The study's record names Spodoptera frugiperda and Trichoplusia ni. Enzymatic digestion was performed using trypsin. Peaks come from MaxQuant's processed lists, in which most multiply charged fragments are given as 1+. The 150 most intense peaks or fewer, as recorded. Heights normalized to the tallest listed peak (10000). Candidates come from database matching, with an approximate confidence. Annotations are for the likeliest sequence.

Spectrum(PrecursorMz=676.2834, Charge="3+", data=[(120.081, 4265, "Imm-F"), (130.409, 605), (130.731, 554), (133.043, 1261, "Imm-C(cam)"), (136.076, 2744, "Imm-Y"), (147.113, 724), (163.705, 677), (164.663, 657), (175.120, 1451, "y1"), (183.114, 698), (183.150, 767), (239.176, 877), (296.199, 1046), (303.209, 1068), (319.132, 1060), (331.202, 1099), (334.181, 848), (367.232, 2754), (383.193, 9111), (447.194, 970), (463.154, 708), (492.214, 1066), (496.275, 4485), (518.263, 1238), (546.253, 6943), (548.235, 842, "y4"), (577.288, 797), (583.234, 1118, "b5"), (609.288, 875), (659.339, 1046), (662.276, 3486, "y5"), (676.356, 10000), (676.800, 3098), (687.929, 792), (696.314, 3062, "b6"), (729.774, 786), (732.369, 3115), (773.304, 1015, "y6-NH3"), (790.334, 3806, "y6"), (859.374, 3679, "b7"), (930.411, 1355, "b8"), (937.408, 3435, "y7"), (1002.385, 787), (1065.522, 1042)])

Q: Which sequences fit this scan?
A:
* N(deam)GSHWLYAC(cam)FQNDEER, probable

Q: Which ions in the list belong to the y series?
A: y1, y4, y5, y6 and y7.

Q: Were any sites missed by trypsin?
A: No.

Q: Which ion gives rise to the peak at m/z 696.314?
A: The peak at m/z 696.314 is the ion b6, which here means the first 6 residues (NGSHWL), charge 1+.

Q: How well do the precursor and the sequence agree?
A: The computed m/z is 676.2831; the error is therefore +0.4 ppm.